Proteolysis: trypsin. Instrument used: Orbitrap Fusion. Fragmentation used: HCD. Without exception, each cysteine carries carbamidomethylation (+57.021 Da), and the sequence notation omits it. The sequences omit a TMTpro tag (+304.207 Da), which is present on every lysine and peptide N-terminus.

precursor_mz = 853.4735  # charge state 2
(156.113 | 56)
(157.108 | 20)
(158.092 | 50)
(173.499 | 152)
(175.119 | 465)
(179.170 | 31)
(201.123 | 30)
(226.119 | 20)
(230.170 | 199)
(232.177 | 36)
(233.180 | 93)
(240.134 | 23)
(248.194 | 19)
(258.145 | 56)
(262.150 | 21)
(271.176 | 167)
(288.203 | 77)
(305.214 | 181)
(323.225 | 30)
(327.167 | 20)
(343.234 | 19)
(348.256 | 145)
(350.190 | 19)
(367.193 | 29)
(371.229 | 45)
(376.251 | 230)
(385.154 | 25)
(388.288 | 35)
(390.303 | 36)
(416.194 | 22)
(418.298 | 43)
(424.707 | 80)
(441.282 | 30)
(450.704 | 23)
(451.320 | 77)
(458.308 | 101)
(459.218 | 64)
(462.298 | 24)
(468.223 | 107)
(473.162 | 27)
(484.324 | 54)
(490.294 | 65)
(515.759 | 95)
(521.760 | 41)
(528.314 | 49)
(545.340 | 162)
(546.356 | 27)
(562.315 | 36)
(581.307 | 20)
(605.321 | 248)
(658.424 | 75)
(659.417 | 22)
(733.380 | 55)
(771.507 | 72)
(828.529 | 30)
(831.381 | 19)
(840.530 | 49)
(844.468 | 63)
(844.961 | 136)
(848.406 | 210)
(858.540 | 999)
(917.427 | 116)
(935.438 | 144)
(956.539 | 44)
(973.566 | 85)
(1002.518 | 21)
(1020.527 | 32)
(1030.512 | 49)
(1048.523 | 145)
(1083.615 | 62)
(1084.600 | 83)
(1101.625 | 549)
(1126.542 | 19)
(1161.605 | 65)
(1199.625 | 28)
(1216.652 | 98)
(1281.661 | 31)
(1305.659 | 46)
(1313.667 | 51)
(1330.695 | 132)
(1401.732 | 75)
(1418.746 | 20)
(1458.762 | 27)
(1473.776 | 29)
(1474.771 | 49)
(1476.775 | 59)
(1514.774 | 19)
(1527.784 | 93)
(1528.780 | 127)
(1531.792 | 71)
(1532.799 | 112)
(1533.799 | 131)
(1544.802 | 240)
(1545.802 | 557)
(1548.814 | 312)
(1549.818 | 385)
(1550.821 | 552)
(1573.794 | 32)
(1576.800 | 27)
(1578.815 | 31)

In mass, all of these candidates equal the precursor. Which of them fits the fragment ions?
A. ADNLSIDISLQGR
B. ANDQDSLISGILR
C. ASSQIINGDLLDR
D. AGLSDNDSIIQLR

Select B (ANDQDSLISGILR). b and y ions with a match: 5 for A, 21 for B, 3 for C and 6 for D.

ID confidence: 99%
Annotation:
175.119  y1
288.203  y2
458.308  y4
545.340  y5
658.424  y6
771.507  y7
858.540  y8
973.566  y9
1101.625  y10
1216.652  y11
1330.695  y12
376.251  b1
490.294  b2
605.321  b3
733.380  b4
848.406  b5
935.438  b6
1048.523  b7
1161.605  b8
1305.659  b10
1418.746  b11
157.108  y1-H2O
158.092  y1-NH3
271.176  y2-NH3
441.282  y4-NH3
528.314  y5-NH3
840.530  y8-H2O
956.539  y9-NH3
1083.615  y10-H2O
1084.600  y10-NH3
1199.625  y11-NH3
1313.667  y12-NH3
831.381  b5-NH3
917.427  b6-H2O
1030.512  b7-H2O
348.256  a1
462.298  a2
1020.527  a7
844.468  p-H2O(2+)
844.961  p-NH3(2+)
201.123  SL internal
240.134  ISG-H2O internal
258.145  ISG internal
371.229  LISG internal
473.162  NDQD internal
305.214  tag ion